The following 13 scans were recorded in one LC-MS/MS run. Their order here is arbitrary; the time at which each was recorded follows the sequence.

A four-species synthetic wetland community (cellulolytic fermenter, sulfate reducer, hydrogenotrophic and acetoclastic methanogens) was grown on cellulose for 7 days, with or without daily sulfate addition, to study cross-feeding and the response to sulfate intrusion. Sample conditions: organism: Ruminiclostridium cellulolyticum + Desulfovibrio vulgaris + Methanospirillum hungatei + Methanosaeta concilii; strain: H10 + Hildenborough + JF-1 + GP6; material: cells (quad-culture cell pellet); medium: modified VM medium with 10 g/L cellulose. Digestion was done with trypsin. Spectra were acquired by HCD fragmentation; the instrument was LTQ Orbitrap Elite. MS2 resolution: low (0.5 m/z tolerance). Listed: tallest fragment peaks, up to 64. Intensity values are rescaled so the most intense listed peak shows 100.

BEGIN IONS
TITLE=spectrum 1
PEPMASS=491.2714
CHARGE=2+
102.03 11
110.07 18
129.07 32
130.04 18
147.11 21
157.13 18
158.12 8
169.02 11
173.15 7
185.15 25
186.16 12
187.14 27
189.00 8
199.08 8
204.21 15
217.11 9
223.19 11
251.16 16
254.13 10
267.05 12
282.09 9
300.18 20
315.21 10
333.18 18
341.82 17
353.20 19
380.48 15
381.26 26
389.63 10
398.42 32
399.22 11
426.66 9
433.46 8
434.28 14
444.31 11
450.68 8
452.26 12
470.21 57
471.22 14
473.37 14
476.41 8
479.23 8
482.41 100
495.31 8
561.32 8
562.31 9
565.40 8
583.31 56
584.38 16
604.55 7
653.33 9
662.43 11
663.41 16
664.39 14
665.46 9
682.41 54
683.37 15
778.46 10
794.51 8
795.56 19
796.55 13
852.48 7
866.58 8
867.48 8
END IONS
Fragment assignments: 102.03: a1, 110.07: H immonium, 129.07: y1-H2O, 147.11: y1, 169.02: b2-H2O, 187.14: b2, 204.21: y2, 282.09: b3-H2O, 300.18: b3, 315.21: y3-H2O, 333.18: y3, 341.82: y6 2+, 381.26: b4-H2O, 398.42: y7 2+, 452.26: y4-H2O, 470.21: y4, 471.22: y4 13C, 482.41: p-H2O 2+, 495.31: b5-NH3, 565.40: y5-H2O, 583.31: y5, 584.38: y5 13C, 682.41: y6, 683.37: y6 13C, 778.46: b7, 795.56: y7, 852.48: y8
Top candidate: EGIVIHEGK
Conf.: very strong, 99%
Alternatives: n/a
Eluted at 12.8 min

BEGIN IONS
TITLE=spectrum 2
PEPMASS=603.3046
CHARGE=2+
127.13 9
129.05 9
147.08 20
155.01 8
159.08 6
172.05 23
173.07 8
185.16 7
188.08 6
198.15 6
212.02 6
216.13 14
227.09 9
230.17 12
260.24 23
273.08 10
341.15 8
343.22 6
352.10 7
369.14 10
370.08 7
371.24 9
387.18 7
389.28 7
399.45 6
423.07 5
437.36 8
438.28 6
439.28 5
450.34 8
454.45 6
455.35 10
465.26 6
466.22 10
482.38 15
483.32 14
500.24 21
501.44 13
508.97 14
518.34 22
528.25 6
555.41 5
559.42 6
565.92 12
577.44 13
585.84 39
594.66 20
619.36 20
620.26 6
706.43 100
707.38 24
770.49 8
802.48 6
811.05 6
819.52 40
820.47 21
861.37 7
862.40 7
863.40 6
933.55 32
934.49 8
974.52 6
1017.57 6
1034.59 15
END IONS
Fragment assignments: 129.05: y1-H2O, 147.08: y1, 155.01: b2-NH3, 172.05: b2, 260.24: y2, 273.08: b3, 369.14: b4-H2O, 371.24: y3-H2O, 387.18: b4, 389.28: y3, 482.38: b5-H2O, 500.24: b5, 508.97: y9-H2O 2+, 518.34: y4, 559.42: a6, 594.66: p-H2O 2+, 619.36: y5, 620.26: y5 13C, 706.43: y6, 707.38: y6 13C, 802.48: y7-NH3, 819.52: y7, 820.47: y7 13C, 933.55: y8, 934.49: y8 13C, 1017.57: y9-NH3, 1034.59: y9
Top candidate: GNTNISTEELK
Conf.: very strong, 99%
Alternatives: n/a
Eluted at 16.6 min

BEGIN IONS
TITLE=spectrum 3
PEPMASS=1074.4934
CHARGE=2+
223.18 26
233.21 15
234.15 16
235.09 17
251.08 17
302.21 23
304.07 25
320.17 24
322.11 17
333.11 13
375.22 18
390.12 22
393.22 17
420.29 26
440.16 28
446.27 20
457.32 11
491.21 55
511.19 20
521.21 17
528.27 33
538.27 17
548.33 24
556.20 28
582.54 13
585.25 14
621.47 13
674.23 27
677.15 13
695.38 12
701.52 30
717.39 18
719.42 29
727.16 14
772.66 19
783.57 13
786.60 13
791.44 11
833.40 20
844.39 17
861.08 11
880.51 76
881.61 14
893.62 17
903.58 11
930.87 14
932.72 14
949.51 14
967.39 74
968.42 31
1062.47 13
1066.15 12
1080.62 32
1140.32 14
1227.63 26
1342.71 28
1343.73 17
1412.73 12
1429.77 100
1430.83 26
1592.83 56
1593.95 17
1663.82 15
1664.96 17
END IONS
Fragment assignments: 223.18: a2, 233.21: b2-H2O, 234.15: y2, 251.08: b2, 320.17: b3-H2O, 420.29: y4, 457.32: a4, 491.21: y5, 528.27: a5, 538.27: b5-H2O, 556.20: b5, 719.42: b6, 783.57: y7, 880.51: y8, 881.61: y8 13C, 949.51: y9-H2O or y17 2+, 967.39: y9, 968.42: y9 13C, 1080.62: y10, 1227.63: y11, 1342.71: y12, 1343.73: y12 13C, 1412.73: y13-NH3, 1429.77: y13, 1430.83: y13 13C, 1592.83: y14, 1593.95: y14 13C, 1663.82: y15, 1664.96: y15 13C
Top candidate: YSSFAYSDFLSPYEASVSK
Conf.: very strong, 99%
Alternatives: n/a
Eluted at 50.6 min

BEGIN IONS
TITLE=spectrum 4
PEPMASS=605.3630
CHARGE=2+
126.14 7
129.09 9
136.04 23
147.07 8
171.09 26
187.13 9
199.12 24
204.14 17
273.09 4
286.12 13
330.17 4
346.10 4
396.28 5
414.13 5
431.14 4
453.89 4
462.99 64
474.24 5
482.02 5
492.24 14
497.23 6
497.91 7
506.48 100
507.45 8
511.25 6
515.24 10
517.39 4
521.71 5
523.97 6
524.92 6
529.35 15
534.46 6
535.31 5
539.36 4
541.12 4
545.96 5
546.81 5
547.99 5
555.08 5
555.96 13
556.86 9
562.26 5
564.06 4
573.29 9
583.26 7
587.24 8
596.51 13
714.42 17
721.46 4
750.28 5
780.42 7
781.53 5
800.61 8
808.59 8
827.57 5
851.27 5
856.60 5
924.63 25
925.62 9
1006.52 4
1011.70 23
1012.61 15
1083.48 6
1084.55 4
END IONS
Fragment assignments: 129.09: y1-H2O, 147.07: y1, 171.09: a2, 187.13: y2-NH3, 199.12: b2, 204.14: y2, 286.12: b3, 462.99: y9 2+, 506.48: y10 2+, 511.25: y5-H2O, 529.35: y5, 555.96: y11 2+, 596.51: p-H2O 2+, 714.42: y7, 827.57: y8, 924.63: y9, 925.62: y9 13C, 1006.52: b10, 1011.70: y10, 1012.61: y10 13C
Top candidate: VVSPLGKPLDGK
Conf.: very strong, 99%
Alternatives: n/a
Eluted at 20.3 min

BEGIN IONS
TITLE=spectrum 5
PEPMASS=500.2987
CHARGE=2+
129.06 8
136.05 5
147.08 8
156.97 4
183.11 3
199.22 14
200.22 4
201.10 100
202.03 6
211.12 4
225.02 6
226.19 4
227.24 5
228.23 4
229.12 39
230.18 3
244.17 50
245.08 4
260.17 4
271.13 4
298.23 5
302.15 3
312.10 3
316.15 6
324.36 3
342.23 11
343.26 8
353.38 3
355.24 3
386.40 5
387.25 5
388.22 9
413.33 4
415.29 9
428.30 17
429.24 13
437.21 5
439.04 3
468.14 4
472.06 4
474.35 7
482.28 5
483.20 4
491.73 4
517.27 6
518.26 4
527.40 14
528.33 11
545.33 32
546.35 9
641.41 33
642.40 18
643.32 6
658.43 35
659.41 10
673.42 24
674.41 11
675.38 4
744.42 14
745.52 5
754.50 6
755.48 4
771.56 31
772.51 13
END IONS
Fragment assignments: 129.06: y1-H2O, 147.08: y1, 201.10: a2, 211.12: b2-H2O, 227.24: y2-NH3, 229.12: b2, 244.17: y2, 342.23: b3, 343.26: y3, 437.21: b4-H2O, 474.35: y4, 545.33: y5, 546.35: y5 13C, 641.41: y6-NH3, 642.40: y6-NH3 13C, 658.43: y6, 659.41: y6 13C, 754.50: y7-NH3, 755.48: y7-NH3 13C, 771.56: y7, 772.51: y7 13C
Top candidate: DIIIAMVPK
Conf.: very strong, 99%
Alternatives: n/a
Eluted at 41.0 min

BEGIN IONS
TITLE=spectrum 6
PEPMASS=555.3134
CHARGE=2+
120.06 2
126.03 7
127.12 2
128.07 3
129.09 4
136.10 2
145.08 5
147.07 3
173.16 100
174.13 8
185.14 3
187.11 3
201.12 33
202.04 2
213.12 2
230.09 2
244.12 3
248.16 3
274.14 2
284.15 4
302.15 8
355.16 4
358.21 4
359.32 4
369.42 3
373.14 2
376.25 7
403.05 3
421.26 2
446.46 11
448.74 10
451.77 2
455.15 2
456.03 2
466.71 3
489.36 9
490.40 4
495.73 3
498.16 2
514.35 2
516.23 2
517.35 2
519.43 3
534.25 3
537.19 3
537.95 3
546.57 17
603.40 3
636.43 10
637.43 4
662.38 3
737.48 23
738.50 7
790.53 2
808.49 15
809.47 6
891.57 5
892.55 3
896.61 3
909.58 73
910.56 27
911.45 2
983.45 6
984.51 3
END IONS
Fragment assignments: 120.06: F immonium, 147.07: y1, 173.16: a2, 201.12: b2, 248.16: y2, 274.14: a3, 284.15: b3-H2O, 302.15: b3, 355.16: b4-H2O, 358.21: y3-H2O, 359.32: y3-NH3, 376.25: y3, 446.46: y8-H2O 2+, 489.36: y4, 490.40: y4 13C, 546.57: p-H2O 2+, 603.40: b6-H2O, 636.43: y5, 637.43: y5 13C, 737.48: y6, 738.50: y6 13C, 790.53: y7-H2O, 808.49: y7, 809.47: y7 13C, 891.57: y8-H2O, 909.58: y8, 910.56: y8 13C
Top candidate: TVTATFIQTK
Conf.: very strong, 99%
Alternatives: n/a
Eluted at 22.9 min

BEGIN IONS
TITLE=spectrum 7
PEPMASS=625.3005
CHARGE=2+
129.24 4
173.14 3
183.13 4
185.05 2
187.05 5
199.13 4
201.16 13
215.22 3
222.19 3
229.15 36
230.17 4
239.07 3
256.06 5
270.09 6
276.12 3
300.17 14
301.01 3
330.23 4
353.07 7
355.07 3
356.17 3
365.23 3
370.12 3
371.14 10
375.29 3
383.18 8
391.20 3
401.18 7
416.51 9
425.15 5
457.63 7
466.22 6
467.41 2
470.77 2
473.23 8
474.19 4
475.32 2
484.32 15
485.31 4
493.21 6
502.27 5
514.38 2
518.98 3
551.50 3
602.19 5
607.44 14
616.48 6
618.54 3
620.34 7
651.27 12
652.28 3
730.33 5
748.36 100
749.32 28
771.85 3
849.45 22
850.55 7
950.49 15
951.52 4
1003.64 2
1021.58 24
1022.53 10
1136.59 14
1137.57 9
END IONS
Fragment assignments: 201.16: a2, 229.15: b2, 276.12: y2, 300.17: b3, 383.18: b4-H2O, 391.20: y3, 401.18: b4, 416.51: y7-H2O 2+, 484.32: b5-H2O, 485.31: b5-H2O 13C, 502.27: b5, 651.27: y5, 652.28: y5 13C, 730.33: y6-H2O, 748.36: y6, 749.32: y6 13C, 849.45: y7, 850.55: y7 13C, 950.49: y8, 951.52: y8 13C, 1021.58: y9, 1022.53: y9 13C, 1136.59: y10, 1137.57: y10 13C
Top candidate: IDATTPPYDEK
Conf.: very strong, 99%
Alternatives: n/a
Eluted at 18.7 min

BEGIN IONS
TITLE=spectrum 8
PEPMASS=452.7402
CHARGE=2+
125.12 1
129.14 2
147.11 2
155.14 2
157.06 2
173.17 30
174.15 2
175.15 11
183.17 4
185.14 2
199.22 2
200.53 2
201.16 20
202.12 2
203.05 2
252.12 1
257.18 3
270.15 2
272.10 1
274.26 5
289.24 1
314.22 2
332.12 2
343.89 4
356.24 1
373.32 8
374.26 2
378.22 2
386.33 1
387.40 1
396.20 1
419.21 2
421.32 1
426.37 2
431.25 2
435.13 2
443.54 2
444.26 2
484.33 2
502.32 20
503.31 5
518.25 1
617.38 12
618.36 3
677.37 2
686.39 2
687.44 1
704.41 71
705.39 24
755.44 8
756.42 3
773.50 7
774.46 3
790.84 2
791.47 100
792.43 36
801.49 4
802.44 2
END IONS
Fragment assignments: 157.06: y1-H2O, 173.17: a2, 175.15: y1, 183.17: b2-H2O, 201.16: b2, 257.18: y2-NH3, 274.26: y2, 373.32: y3, 374.26: y3 13C, 484.33: y4-H2O, 502.32: y4, 503.31: y4 13C, 617.38: y5, 618.36: y5 13C, 686.39: y6-H2O, 704.41: y6, 705.39: y6 13C, 773.50: y7-H2O, 791.47: y7, 792.43: y7 13C
Top candidate: ISSDEVVR
Conf.: very strong, 99%
Alternatives: n/a
Eluted at 13.1 min

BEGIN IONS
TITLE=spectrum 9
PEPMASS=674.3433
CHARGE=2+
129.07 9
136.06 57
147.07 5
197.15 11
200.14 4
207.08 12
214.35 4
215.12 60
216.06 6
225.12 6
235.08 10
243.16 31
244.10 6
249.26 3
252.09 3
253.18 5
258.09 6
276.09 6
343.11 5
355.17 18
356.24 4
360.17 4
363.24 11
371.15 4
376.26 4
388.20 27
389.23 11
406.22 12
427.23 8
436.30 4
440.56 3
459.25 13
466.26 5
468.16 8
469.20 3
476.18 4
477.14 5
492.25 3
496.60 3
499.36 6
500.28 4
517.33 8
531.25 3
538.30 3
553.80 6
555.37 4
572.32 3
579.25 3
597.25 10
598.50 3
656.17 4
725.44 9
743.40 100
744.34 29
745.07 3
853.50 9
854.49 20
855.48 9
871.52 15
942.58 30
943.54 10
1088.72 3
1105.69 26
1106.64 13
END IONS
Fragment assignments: 129.07: y1-H2O, 136.06: Y immonium, 147.07: y1, 215.12: a2, 225.12: b2-H2O, 243.16: b2, 258.09: y2-H2O, 276.09: y2, 363.24: y6-H2O 2+, 388.20: b3-H2O, 389.23: y3, 406.22: b3, 427.23: y7-H2O 2+, 436.30: y7 2+, 459.25: b4-H2O, 477.14: b4, 499.36: y4-H2O, 517.33: y4, 725.44: y6-H2O, 743.40: y6, 744.34: y6 13C, 853.50: y7-H2O, 854.49: y7-NH3, 855.48: y7-NH3 13C, 871.52: y7, 942.58: y8, 943.54: y8 13C, 1105.69: y9, 1106.64: y9 13C
Top candidate: EIYAQPEQLEK
Conf.: very strong, 99%
Alternatives: n/a
Eluted at 23.3 min

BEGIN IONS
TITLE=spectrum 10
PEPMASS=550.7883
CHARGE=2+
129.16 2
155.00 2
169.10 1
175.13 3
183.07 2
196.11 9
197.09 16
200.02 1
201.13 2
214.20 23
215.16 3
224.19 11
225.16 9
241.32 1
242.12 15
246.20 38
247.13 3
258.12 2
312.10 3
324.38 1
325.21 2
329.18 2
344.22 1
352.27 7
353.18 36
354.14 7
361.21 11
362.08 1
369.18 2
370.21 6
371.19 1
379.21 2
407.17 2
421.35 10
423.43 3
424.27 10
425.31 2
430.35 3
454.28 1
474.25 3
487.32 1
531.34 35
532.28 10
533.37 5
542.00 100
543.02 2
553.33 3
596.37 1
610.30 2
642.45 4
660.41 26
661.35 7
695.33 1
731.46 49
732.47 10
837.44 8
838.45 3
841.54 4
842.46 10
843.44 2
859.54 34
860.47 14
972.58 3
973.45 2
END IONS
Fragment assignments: 175.13: y1, 214.20: a2, 224.19: b2-H2O, 242.12: b2, 246.20: y2, 352.27: b3-H2O, 353.18: b3-NH3, 354.14: b3-NH3 13C, 361.21: y3, 362.08: y3 13C, 370.21: b3, 371.19: b3 13C, 421.35: y8-H2O 2+, 424.27: b4-NH3, 425.31: b4-NH3 13C, 430.35: y8 2+, 474.25: y4, 531.34: y5, 532.28: y5 13C, 542.00: p-H2O 2+, 553.33: b5-NH3, 610.30: b6-NH3, 642.45: y6-H2O, 660.41: y6, 661.35: y6 13C, 731.46: y7, 732.47: y7 13C, 837.44: b8-H2O, 841.54: y8-H2O, 842.46: y8-NH3, 843.44: y8-NH3 13C, 859.54: y8, 860.47: y8 13C, 972.58: y9, 973.45: y9 13C
Top candidate: QLQAEGIDAR
Conf.: very strong, 99%
Alternatives: n/a
Eluted at 16.1 min

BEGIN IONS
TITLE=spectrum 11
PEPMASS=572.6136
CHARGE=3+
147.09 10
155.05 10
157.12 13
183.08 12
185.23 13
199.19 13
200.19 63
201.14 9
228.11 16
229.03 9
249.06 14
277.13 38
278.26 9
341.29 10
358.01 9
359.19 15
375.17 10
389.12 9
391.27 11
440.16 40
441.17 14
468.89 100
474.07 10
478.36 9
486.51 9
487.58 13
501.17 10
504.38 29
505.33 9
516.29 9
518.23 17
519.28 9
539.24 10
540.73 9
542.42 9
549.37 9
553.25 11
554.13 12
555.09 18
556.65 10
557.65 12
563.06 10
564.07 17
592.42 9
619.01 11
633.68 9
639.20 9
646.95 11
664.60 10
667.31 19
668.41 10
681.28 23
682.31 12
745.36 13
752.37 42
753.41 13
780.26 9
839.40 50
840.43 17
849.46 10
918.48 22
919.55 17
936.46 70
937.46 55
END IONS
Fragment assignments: 147.09: y1, 200.19: a2 or y2-H2O, 228.11: b2, 341.29: y6 2+, 375.17: b3, 389.12: y4, 468.89: y9 2+, 518.23: y5, 664.60: b11 2+, 667.31: b5, 668.41: b5 13C, 681.28: y6, 682.31: y6 13C, 752.37: y7, 753.41: y7 13C, 839.40: y8, 840.43: y8 13C, 936.46: y9
Top candidate: NIFEYLPSAYENGAK
Conf.: very strong, 99%
Alternatives: n/a
Eluted at 50.0 min

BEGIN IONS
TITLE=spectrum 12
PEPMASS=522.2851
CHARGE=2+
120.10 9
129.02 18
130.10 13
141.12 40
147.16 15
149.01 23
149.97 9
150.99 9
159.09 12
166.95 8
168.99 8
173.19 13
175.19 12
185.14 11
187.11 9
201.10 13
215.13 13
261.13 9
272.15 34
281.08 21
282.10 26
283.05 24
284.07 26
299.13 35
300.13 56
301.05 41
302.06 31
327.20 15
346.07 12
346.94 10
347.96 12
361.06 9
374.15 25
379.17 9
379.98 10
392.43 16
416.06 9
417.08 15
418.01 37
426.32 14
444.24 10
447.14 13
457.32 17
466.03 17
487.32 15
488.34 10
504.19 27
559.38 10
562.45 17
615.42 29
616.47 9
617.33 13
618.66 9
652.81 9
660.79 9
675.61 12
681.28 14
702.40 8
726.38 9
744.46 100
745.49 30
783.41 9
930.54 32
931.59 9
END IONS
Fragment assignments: 159.09: W immonium, 175.19: y1, 272.15: a2, 300.13: b2, 374.15: y3, 466.03: y7 2+, 487.32: y4, 615.42: y5, 616.47: y5 13C, 744.46: y6, 745.49: y6 13C, 930.54: y7, 931.59: y7 13C
Top candidate: IWEQIAQR
Conf.: very strong, 99%
Alternatives: n/a
Eluted at 24.6 min

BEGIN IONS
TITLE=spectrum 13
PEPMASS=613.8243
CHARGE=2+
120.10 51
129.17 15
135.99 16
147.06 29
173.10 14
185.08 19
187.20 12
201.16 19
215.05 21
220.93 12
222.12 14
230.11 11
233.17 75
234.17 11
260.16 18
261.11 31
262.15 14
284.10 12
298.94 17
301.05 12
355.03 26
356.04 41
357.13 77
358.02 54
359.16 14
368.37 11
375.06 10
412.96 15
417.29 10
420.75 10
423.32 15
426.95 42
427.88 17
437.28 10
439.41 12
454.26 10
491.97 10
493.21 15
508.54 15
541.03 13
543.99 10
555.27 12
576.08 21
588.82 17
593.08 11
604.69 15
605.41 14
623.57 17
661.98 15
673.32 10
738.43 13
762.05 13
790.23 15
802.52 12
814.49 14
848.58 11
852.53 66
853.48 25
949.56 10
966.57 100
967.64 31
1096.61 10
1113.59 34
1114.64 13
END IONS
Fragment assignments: 120.10: F immonium, 129.17: y1-H2O, 135.99: Y immonium, 147.06: y1, 233.17: a2, 260.16: y2, 261.11: b2, 357.13: b3-H2O, 375.06: b3, 423.32: y3, 426.95: y7 2+, 623.57: y5, 673.32: b6-H2O, 738.43: y6, 852.53: y7, 853.48: y7 13C, 949.56: b8-H2O or y8-NH3, 966.57: y8, 967.64: y8 13C, 1096.61: y9-NH3, 1113.59: y9, 1114.64: y9 13C
Top candidate: IFNNDSIYIK
Conf.: very strong, 99%
Alternatives: n/a
Eluted at 33.0 min